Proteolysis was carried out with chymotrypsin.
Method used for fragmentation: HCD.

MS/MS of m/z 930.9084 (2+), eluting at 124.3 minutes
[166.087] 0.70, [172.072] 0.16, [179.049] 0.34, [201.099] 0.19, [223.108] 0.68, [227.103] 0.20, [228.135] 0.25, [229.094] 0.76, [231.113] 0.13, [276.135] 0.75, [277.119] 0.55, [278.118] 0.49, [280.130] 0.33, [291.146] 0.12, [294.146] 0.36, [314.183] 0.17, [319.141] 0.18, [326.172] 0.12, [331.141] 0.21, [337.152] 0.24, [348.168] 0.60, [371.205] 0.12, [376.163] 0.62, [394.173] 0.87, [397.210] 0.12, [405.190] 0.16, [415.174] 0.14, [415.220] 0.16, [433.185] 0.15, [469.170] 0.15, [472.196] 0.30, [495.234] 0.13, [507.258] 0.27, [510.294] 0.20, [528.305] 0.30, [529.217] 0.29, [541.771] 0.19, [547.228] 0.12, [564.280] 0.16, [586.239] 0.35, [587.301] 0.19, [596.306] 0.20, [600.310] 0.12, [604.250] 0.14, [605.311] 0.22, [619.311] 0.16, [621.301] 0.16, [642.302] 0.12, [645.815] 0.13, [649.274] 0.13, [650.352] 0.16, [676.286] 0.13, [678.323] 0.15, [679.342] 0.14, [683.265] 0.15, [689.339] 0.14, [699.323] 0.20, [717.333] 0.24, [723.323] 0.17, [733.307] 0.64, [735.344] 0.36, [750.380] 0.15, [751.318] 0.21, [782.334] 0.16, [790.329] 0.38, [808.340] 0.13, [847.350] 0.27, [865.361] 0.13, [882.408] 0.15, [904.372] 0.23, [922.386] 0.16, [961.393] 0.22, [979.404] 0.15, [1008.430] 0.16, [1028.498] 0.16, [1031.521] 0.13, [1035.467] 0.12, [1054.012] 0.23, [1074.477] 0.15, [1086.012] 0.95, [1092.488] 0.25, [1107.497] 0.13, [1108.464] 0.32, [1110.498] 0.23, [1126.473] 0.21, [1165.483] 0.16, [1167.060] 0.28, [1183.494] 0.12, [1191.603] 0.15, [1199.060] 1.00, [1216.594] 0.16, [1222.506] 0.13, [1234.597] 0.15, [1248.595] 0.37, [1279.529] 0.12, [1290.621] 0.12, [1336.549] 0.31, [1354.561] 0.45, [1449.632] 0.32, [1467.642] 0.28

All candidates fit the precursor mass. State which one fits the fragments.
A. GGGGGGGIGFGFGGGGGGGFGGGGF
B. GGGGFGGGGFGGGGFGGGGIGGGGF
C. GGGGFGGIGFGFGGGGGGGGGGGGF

B
Totals of matched b and y ions: 11 for A, 27 for B and 10 for C.

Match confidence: high, 99%
Peaks accounted for: 166.09 is y1 | 172.07 is b3 | 201.10 is a4 | 223.11 is y2 | 228.14 is internal-GGI | 229.09 is b4 | 280.13 is y3 | 319.14 is y4-H2O | 337.15 is y4 | 348.17 is a5 | 376.16 is b5 | 394.17 is y5 | 405.19 is a6 | 415.17 is b6-H2O | 433.19 is b6 | 472.20 is b7-H2O | 507.26 is y6 | 529.22 is b8-H2O | 547.23 is b8 | 564.28 is y7 | 586.24 is b9-H2O | 604.25 is b9 | 621.30 is y8 | 678.32 is y9 | 723.32 is a10 | 733.31 is b10-H2O | 735.34 is y10 | 751.32 is b10 | 790.33 is b11-H2O | 808.34 is b11 | 847.35 is b12-H2O | 865.36 is b12 | 882.41 is y11 | 904.37 is b13-H2O | 922.39 is b13 | 961.39 is b14-H2O | 979.40 is b14 | 1108.46 is b15-H2O | 1110.50 is y15 | 1126.47 is b15 | 1165.48 is b16-H2O | 1183.49 is b16 | 1222.51 is b17-H2O | 1279.53 is b18-H2O | 1336.55 is b19-H2O | 1354.56 is b19 | 1449.63 is b20-H2O | 1467.64 is b20
Likely interfering peptide: M(ox)ISRTPEVTC(cam)VVVDVSHEDPEVQF [z=3] - 294.15 is y2 | 605.31 is b5 | 619.31 is y5 | 1031.52 is b9 | 1290.62 is b11